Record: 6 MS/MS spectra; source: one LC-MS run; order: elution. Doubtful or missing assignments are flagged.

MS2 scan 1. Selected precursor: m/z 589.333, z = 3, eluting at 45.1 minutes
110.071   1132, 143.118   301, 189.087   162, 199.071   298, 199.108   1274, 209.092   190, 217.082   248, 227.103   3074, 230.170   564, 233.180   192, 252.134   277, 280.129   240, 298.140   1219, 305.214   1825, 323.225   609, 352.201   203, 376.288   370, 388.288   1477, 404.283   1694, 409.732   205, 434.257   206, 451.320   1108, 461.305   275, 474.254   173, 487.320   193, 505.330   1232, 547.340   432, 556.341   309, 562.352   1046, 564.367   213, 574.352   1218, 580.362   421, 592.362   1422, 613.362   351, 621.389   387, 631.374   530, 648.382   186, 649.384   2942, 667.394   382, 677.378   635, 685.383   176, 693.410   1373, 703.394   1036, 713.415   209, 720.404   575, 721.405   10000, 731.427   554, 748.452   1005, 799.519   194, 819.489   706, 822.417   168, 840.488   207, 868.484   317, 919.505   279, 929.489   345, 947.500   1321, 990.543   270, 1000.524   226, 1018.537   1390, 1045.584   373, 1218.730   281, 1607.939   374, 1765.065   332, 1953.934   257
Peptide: not identified

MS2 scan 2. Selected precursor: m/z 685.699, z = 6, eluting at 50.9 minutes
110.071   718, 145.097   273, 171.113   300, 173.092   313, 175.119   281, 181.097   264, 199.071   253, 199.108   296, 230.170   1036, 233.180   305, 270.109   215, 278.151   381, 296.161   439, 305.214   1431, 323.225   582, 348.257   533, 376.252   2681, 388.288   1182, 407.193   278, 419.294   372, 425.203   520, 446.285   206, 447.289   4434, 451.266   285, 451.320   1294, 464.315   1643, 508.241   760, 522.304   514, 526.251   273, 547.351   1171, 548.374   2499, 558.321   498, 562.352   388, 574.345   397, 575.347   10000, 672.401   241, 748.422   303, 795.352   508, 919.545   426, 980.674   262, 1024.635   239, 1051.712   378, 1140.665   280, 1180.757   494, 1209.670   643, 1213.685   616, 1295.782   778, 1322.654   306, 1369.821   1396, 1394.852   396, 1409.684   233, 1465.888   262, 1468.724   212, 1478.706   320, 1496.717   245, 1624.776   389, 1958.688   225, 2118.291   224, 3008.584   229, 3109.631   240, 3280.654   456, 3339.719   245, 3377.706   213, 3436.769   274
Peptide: [TMTpro]-AAQPPTETAESSQAEEEK[TMTpro]EAVDEAK[TMTpro]PK[TMTpro] + a sodium ion in place of a proton (+21.982 Da) (site open) - probable
Fragment ions:
- y1, 451.320
- y2, 548.374
- y3, 980.674
- y4, 1051.712
- y5, 1180.757
- y6, 1295.782
- y7, 1394.852
- y8, 1465.888
- b1, 376.252
- b2, 447.289
- b3, 575.347
- b4, 672.401
- b10, 1322.654
- b11, 1409.684
- b12, 1496.717
- b13, 1624.776
- b3-NH3, 558.321
- b12-H2O, 1478.706
- a1, 348.257
- a2, 419.294
- a3, 547.351
- a12, 1468.724
- internal TA-CO, 145.097
- internal AV, 171.113
- internal TA, 173.092
- internal PT-H2O, 181.097
- internal PT, 199.108
- internal PPT-H2O, 278.151
- internal PPT, 296.161
- internal PPTE, 425.203
- internal PPTET, 526.251
- internal EK[TMTpro], 562.352
- tag ion, 305.214

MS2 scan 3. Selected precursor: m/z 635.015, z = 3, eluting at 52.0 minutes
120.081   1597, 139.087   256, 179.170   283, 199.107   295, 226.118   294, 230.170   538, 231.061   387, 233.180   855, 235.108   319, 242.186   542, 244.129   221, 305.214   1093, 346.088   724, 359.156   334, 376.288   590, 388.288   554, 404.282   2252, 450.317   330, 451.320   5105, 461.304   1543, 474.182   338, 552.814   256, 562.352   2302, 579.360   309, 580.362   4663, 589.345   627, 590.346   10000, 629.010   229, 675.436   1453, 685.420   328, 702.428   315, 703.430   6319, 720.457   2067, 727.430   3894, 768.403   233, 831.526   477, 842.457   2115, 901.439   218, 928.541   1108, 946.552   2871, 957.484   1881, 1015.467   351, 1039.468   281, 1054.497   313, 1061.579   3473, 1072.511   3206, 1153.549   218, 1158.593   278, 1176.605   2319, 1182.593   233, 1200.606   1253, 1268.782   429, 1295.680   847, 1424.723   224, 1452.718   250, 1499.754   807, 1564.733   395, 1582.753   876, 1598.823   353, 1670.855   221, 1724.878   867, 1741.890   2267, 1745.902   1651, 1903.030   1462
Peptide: VGELK[TMTpro]DDDFEK[TMTpro] - confident
Fragment ions:
- y1, 451.320
- y2, 580.362
- y3, 727.430
- y4, 842.457
- y5, 957.484
- y6, 1072.511
- b5, 831.526
- b6, 946.552
- b7, 1061.579
- b8, 1176.605
- b10, 1452.718
- y2-H2O, 562.352
- y6-H2O, 1054.497
- b2-H2O, 139.087
- b6-H2O, 928.541
- b8-H2O, 1158.593
- a10, 1424.723
- precursor-H2O^3, 629.010
- precursor, 1903.030
- internal DD, 231.061
- internal DDD, 346.088
- internal ELK[TMTpro], 675.436
- Imm-F, 120.081
- tag ion, 305.214

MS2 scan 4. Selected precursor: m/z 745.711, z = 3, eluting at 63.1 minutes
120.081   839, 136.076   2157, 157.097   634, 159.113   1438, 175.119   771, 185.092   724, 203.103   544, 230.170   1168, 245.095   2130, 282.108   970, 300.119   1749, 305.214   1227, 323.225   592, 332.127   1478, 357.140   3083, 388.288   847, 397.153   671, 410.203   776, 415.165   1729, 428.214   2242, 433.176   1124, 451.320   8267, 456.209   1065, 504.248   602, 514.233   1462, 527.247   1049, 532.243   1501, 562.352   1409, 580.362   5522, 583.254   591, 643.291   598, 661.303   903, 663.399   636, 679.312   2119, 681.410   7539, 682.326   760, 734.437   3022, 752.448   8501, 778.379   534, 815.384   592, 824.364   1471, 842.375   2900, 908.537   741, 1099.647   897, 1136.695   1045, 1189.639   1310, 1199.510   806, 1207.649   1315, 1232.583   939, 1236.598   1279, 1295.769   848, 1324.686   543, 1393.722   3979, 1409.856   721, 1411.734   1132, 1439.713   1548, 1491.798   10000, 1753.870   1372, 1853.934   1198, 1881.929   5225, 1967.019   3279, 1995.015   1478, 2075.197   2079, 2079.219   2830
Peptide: SVPM[Oxidation]STVFYPSDGVATEK[TMTpro] - likely; else SVP[Oxidation]MSTVFYPSDGVATEK[TMTpro] - unlikely
Too few site-determining ions to place the modification firmly.
Fragment ions for the first candidate:
- y1, 451.320
- y2, 580.362
- y3, 681.410
- y4, 752.448
- y6, 908.537
- y9, 1207.649
- y2-H2O, 562.352
- y3-H2O, 663.399
- y4-H2O, 734.437
- y9-H2O, 1189.639
- a2, 159.113
- internal PSD-H2O, 282.108
- internal PSD, 300.119
- internal PM[Oxidation]S, 332.127
- internal PSDG, 357.140
- internal PM[Oxidation]ST, 433.176
- internal PSDGV, 456.209
- internal PSDGVA, 527.247
- internal PM[Oxidation]STV, 532.243
- internal PM[Oxidation]STVF, 679.312
- Imm-F, 120.081
- Imm-Y, 136.076
- tag ion, 305.214

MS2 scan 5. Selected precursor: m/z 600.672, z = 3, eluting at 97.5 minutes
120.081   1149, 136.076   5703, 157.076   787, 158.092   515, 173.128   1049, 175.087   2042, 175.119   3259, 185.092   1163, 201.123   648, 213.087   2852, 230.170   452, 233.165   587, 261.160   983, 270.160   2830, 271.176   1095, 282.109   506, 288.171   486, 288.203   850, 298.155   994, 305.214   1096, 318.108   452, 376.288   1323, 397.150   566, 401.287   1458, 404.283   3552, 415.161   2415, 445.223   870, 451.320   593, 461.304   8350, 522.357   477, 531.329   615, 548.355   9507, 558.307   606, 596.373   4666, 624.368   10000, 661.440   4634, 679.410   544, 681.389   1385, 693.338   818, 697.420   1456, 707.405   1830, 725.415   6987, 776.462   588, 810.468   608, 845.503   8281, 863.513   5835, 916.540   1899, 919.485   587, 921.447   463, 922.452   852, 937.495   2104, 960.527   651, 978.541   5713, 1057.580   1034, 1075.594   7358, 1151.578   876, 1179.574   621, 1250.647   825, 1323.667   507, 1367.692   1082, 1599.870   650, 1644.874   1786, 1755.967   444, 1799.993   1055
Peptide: [TMTpro]-VGYTPDW[Oxidation]IFLLR - probable
Fragment ions:
- y1, 175.119
- y2, 288.203
- y3, 401.287
- y4, 548.355
- y5, 661.440
- y6, 863.513
- y7, 978.541
- y8, 1075.594
- b1, 404.283
- b2, 461.304
- b3, 624.368
- b4, 725.415
- b6, 937.495
- y1-NH3, 158.092
- y2-NH3, 271.176
- y4-NH3, 531.329
- y7-H2O, 960.527
- y8-H2O, 1057.580
- b4-H2O, 707.405
- b6-H2O, 919.485
- a1, 376.288
- a3, 596.373
- a4, 697.420
- precursor, 1799.993
- internal PD-CO, 185.092
- internal PD, 213.087
- internal IF-CO, 233.165
- internal IF, 261.160
- internal DW[Oxidation], 318.108
- internal PDW[Oxidation], 415.161
- Imm-F, 120.081
- Imm-Y, 136.076
- tag ion, 305.214

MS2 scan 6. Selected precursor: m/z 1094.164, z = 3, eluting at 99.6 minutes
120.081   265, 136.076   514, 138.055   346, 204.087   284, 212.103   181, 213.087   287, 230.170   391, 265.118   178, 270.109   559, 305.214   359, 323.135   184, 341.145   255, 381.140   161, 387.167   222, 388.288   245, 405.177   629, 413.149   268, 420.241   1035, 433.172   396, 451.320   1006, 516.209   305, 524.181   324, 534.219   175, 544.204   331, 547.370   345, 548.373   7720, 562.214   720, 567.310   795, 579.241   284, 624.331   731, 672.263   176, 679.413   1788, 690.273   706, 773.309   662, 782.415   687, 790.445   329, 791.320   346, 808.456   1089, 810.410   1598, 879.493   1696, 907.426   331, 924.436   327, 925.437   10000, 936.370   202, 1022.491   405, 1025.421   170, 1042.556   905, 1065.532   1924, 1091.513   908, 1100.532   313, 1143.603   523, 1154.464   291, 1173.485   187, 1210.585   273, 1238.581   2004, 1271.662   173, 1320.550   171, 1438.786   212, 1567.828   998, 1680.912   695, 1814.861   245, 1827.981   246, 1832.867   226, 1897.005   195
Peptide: [TMTpro]-DFGWDPC[Trioxidation]FQPDGYEQTYAEMPK[TMTpro] - probable
Fragment ions:
- y1, 451.320
- y2, 548.373
- y3, 679.413
- y4, 808.456
- y5, 879.493
- y6, 1042.556
- y7, 1143.603
- y8, 1271.662
- y13, 1832.867
- b1, 420.241
- b2, 567.310
- b3, 624.331
- b4, 810.410
- b5, 925.437
- b6, 1022.491
- b7, 1173.485
- b8, 1320.550
- y4-H2O, 790.445
- y13-H2O, 1814.861
- b5-H2O, 907.426
- a4, 782.415
- internal DP, 213.087
- internal TY, 265.118
- internal PDG, 270.109
- internal QPD, 341.145
- internal PDGY, 433.172
- internal PC[Trioxidation]FQ, 524.181
- internal PDGYE, 562.214
- internal PDGYEQ, 690.273
- Imm-F, 120.081
- Imm-Y, 136.076
- tag ion, 305.214

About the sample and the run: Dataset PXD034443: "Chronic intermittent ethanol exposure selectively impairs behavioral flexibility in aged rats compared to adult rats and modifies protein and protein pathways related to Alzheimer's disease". Source organism: Rattus norvegicus. The sample: material: hippocampus; time: young adult (8 weeks old at start); tmt mix: ethanol gavage and water gavage rats; fraction: 16. Proteolysis was carried out with trypsin. Instrument | Q Exactive HF.